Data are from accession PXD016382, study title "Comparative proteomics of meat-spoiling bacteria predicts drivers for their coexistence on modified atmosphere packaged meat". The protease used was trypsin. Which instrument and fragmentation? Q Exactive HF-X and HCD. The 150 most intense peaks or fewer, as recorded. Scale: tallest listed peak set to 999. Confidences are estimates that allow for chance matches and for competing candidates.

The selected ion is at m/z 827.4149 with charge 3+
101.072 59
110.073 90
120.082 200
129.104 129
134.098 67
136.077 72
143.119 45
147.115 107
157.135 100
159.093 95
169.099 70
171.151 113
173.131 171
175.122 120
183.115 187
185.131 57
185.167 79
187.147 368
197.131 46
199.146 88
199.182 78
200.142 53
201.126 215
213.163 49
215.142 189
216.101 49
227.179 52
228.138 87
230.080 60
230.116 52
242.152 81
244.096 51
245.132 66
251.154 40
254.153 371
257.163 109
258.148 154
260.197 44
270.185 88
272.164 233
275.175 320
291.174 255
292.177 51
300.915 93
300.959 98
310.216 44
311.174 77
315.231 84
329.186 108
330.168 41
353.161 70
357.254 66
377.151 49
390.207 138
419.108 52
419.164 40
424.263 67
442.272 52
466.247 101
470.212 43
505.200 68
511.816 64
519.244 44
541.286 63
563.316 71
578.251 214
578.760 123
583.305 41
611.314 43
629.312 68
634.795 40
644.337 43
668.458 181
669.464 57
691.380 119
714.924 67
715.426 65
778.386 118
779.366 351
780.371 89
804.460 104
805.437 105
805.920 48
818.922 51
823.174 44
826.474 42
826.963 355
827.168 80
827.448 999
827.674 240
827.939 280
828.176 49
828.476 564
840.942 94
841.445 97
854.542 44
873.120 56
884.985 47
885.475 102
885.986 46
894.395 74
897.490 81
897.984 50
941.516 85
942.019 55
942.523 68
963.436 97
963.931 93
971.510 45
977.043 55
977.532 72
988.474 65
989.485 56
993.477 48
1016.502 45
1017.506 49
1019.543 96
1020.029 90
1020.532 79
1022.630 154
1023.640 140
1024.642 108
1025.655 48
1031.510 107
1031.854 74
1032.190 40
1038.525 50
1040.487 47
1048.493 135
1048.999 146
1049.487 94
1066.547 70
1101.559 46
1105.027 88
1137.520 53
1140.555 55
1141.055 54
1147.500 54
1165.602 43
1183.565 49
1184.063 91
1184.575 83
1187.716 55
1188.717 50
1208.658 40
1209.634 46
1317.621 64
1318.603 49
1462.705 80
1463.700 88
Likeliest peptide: ISALGLGFWHNFGSVDPYEN[Deamidated]QK
Confidence in the match: 0.99
Modifications: deamidation on N20
Elemental formula: C115H162N28O34
Share of listed intensity explained: 30%
Backbone bonds with an ion: 13 of 21
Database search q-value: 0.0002
Neutral mass: 2479.223 Da
Order taken from the database: G7-F12, G13-V15, P17-Y18
Annotation: b3-H2O 254.153 | y6 779.366 | y2 275.175 | b3 272.164 | b2 201.126 | imm F 120.082 | b2-H2O 183.115 | a2 173.131 | y2-NH3 258.148 | y18++ isotope 1048.999 | y3 390.207 | y18++ 1048.493 | y1-H2O 129.104 | y2-H2O 257.163 | internal-SALG 329.186 | y1 147.115 | y16++ 963.436 | imm W 159.093 | y16++ isotope 963.931 | y21++ 1184.063 | imm H 110.073 | y6 isotope 780.371 | y19++ 1105.027 | internal-GLG 228.138 | y21++ isotope 1184.575 | internal-ALG 242.152 | y7 894.395 | imm Y 136.077 | internal-DPYE 505.200 | b5-H2O 424.263 | imm Q 101.072 | y20++ 1140.555 | y20++ isotope 1141.055 | y10 1137.520 | b5 442.272 | y4 519.244